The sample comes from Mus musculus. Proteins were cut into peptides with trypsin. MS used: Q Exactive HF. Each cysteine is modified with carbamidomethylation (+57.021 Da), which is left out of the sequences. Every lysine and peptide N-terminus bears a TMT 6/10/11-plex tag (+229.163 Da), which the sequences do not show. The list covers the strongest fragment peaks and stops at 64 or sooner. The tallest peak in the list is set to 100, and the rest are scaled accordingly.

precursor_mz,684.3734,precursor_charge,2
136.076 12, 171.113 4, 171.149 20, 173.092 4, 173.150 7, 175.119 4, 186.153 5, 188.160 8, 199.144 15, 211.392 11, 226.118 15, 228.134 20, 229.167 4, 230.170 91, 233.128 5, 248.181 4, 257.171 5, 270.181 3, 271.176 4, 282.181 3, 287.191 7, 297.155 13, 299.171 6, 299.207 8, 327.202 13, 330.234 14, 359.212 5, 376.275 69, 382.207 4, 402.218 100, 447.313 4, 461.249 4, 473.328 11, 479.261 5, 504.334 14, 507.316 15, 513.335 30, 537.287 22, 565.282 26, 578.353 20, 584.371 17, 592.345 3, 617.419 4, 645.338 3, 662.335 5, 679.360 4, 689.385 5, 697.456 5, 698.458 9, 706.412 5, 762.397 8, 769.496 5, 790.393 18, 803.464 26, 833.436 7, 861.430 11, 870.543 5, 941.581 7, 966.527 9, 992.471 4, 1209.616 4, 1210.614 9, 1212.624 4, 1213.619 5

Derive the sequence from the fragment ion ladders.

For precursor m/z 684.3734 and charge 2+: neutral mass 1366.732 Da.

y ladder from the C-terminus, baseline water + proton = 19.018:
y1 376.275: +357.257 = K(+229.16)
y2 507.316: +131.041 = M
y3 578.353: +71.037 = A
y4 706.412: +128.059 = Q
y5 803.464: +97.052 = P
y6 966.527: +163.063 = Y
MH+ - last y ion: 401.21 = tentatively D + G, after taking off the terminal +229.16, order unknown

b fragments, read from the N-terminus, starting with one proton (1.007):
b1 287.191: +286.184 = G with the terminal +229.16
b2 402.218: +115.027 = D
b3 565.282: +163.064 = Y
b4 662.335: +97.053 = P
b5 790.393: +128.058 = Q
b6 861.430: +71.037 = A
b7 992.471: +131.041 = M
Interval from the last b ion to the full peptide (MH+ less H2O): 357.26 = K(+229.16)

GDYPQAMK matches; calculated mass 1366.732 Da.

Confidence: 99%
Matched peaks: 402.218 is b2, 230.170 is cleaved tag, 376.275 is y1, 803.464 is y5, 565.282 is b3, 537.287 is a3, 578.353 is y3, 790.393 is b5, 507.316 is y2, 226.118 is internal PQ, 297.155 is internal PQA, 136.076 is Y immonium, 861.430 is b6, 966.527 is y6, 762.397 is a5, 287.191 is b1, 833.436 is a6, 706.412 is y4, 662.335 is b4, 689.385 is y4-NH3, 992.471 is b7